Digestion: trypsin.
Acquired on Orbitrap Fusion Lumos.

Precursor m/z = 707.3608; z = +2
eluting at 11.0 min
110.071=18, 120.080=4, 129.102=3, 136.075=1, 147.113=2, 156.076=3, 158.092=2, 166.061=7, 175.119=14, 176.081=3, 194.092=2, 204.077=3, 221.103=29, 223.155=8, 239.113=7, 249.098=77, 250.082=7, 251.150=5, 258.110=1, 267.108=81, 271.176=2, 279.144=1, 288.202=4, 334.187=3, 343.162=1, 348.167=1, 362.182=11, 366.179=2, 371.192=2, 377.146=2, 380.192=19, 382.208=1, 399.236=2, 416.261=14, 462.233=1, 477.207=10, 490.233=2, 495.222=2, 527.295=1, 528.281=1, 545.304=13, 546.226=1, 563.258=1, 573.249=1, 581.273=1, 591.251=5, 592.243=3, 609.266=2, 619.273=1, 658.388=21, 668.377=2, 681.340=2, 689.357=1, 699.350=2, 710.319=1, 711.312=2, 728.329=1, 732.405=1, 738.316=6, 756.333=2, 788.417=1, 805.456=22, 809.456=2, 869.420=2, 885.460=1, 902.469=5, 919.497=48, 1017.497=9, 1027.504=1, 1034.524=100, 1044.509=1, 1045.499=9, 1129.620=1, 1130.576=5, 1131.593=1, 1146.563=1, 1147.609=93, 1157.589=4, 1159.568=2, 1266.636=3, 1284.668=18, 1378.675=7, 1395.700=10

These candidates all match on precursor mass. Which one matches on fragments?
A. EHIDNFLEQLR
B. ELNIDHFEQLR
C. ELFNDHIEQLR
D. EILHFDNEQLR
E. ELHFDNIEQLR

Chosen: A (EHIDNFLEQLR).

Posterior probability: 0.99
Peaks accounted for:
imm(H) 110.071
imm(F) 120.080
y(1)-NH3 158.092
y(1) 175.119
internal HI-CO 223.155
a(2) 239.113
b(2)-H2O 249.098
internal HI 251.150
internal EQ 258.110
b(2) 267.108
y(2)-NH3 271.176
y(2) 288.202
internal IDN 343.162
b(3)-H2O 362.182
internal HID 366.179
internal LEQ 371.192
internal DNF 377.146
b(3) 380.192
y(3)-NH3 399.236
y(3) 416.261
b(4)-H2O 477.207
internal IDNF 490.233
b(4) 495.222
y(4)-H2O 527.295
y(4)-NH3 528.281
y(4) 545.304
b(5)-H2O 591.251
b(5) 609.266
y(5) 658.388
b(6)-H2O 738.316
b(6) 756.333
y(6) 805.456
b(7) 869.420
y(7)-NH3 902.469
y(7) 919.497
y(8)-NH3 1017.497
y(8) 1034.524
y(9)-NH3 1130.576
y(9) 1147.609
y(10) 1284.668